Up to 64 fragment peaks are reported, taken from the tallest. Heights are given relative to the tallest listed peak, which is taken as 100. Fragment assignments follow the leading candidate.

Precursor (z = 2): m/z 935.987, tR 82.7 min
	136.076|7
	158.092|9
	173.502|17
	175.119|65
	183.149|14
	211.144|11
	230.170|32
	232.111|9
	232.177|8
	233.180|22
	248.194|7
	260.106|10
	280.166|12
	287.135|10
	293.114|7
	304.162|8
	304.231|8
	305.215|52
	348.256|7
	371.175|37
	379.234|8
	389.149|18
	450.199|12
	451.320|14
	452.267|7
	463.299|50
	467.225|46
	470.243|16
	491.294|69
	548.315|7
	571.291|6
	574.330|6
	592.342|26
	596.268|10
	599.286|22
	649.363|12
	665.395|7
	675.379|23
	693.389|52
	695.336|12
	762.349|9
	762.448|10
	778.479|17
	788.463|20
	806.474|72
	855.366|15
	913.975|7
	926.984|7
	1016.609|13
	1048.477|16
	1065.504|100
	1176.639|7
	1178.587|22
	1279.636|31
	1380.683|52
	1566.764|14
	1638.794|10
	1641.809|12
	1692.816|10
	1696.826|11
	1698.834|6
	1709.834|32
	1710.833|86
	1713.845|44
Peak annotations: 175.119 = y1, 304.162 = y2, 467.225 = y3, 596.268 = y4, 695.336 = y5, 855.366 = y6, 1065.504 = y8, 1178.587 = y9, 1279.636 = y10, 1380.683 = y11, 491.294 = b1, 592.342 = b2, 693.389 = b3, 806.474 = b4, 1016.609 = b6, 1176.639 = b7, 158.092 = y1-NH3, 287.135 = y2-NH3, 450.199 = y3-NH3, 1048.477 = y8-NH3, 574.330 = b2-H2O, 675.379 = b3-H2O, 788.463 = b4-H2O, 463.299 = a1, 665.395 = a3, 778.479 = a4, 926.984 = parent-H2O^2+, 183.149 = internal-LP-CO, 211.144 = internal-LP, 232.111 = internal-C[+57.0215]V-CO, 260.106 = internal-C[+57.0215]V, 293.114 = internal-EY, 371.175 = internal-PIC[+57.0215], 389.149 = internal-C[+57.0215]VE, 470.243 = internal-PIC[+57.0215]V, 599.286 = internal-PIC[+57.0215]VE, 762.349 = internal-PIC[+57.0215]VEY, 136.076 = Imm-Y, 305.215 = intact tag
Top hit: [+304.2071]-WTTLPIC[+57.0215]VEYER
P(correct): 99%
Runners-up: none close
Calculated monoisotopic mass: 1869.9620 Da
Backbone bonds with an ion: 10 of 11
Order not shown by the fragments: P5-I6

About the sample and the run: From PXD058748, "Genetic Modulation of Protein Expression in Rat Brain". The sample derives from Rattus norvegicus. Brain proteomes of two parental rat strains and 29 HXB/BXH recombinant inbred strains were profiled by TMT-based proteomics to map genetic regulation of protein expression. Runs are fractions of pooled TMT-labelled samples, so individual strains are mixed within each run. Recorded for this sample: material: whole brain. Proteins were cut into peptides with trypsin. Instrument: Orbitrap Fusion; fragmentation: HCD.